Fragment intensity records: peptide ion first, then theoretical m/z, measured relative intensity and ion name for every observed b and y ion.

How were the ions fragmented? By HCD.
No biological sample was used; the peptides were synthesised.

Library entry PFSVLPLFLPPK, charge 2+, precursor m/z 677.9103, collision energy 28
244.166 9 y2
245.128 48 b2
332.160 22 b3
341.218 81 y3
431.229 32 b4
544.313 24 b5
811.508 100 y7
924.592 33 y8
1014.602 11 b9
1023.660 16 y9
1110.692 90 y10
1257.760 15 y11

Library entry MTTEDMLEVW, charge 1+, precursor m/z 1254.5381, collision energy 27
578.213 78 b5
709.253 55 b6
822.337 75 b7
951.380 100 b8
1050.448 43 b9

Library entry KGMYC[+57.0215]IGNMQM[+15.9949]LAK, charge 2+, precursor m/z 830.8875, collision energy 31
147.113 81 y1
218.150 81 y2
317.164 22 b3
480.228 37 b4
665.774 40 b11^2+
753.342 28 b6
908.433 100 y8
924.407 26 b8
1021.517 27 y9
1055.447 32 b9
1181.548 36 y10
1183.506 31 b10

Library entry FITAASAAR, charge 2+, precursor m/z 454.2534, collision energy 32
175.119 6 y1
246.156 1 y2
261.160 13 b2
273.653 1 y6^2+
317.193 2 y3
324.177 1 y7^2+
362.207 3 b3
380.719 1 y8^2+
404.225 10 y4
433.245 1 b4
475.262 22 y5
546.299 20 y6
647.347 100 y7
662.351 1 b7
760.431 4 y8

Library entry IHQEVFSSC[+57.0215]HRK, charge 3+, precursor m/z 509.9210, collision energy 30
147.113 2 y1
220.640 1 y3^2+
251.150 64 b2
300.655 6 y4^2+
303.214 7 y2
344.171 8 y5^2+
379.209 10 b3
387.687 15 y6^2+
440.273 13 y3
461.222 19 y7^2+
508.251 13 b4
510.756 12 y8^2+
575.277 27 y9^2+
600.303 15 y4
607.320 19 b5
639.306 100 y10^2+
687.336 23 y5
707.836 30 y11^2+
754.388 7 b6
774.368 34 y6
921.436 22 y7
1020.504 11 y8
1149.547 5 y9